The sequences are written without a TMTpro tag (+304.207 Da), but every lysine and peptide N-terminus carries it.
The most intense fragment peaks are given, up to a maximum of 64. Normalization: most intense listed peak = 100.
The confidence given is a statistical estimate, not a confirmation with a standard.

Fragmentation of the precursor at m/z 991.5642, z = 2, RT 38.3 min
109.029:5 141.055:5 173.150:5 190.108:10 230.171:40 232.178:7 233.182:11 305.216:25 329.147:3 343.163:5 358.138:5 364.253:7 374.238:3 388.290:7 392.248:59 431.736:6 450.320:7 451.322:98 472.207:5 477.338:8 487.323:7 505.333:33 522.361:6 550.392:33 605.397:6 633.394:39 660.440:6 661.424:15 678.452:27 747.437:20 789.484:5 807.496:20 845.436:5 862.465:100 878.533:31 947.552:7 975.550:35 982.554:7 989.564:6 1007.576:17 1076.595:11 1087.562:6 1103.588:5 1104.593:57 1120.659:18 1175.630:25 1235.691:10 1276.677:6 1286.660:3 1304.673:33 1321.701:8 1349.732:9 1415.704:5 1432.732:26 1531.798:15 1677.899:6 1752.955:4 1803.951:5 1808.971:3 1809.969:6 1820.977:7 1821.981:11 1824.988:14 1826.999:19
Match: SLQNDLEAEQVK, probability 0.99
Mods: only the fixed ones
Monoisotopic mass: 1981.0977 Da
Matched intensity: 81%
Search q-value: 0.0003
Protein: Utrophin (Utrn, E9Q6R7)
Protein's organism: Mus musculus
Order not shown by the fragments: none
Assigned peaks:
451.322 y1
550.392 y2
678.452 y3
807.496 y4
878.533 y5
1007.576 y6
1120.659 y7
1235.691 y8
1349.732 y9
392.248 b1
505.333 b2
633.394 b3
747.437 b4
862.465 b5
975.550 b6
1104.593 b7
1175.630 b8
1304.673 b9
1432.732 b10
1531.798 b11
660.440 y3-H2O
661.424 y3-NH3
789.484 y4-H2O
989.564 y6-H2O
487.323 b2-H2O
845.436 b5-NH3
1087.562 b7-NH3
1286.660 b9-H2O
1415.704 b10-NH3
364.253 a1
477.338 a2
605.397 a3
947.552 a6
1076.595 a7
1276.677 a9
982.554 precursor-H2O(2+)
329.147 int. AEQ
343.163 int. NDL
358.138 int. QND
472.207 int. NDLE
305.216 whole tag

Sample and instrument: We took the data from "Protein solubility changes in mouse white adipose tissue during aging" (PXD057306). The specimen is from Mus musculus. Tissue fractions run on short SDS gels, in-gel trypsin digestion, 18-plex TMT labeling, pooling, basic pH reverse phase fractionation; nano C18 90 min gradient, Q Exactive HF data-dependent HCD MS/MS. Sample conditions: run type: fraction series; material: white adipose tissue; fraction: basic pH reverse phase fraction 19. The sample was digested using trypsin. The instrument in this experiment was Q Exactive HF; ions were fragmented by HCD.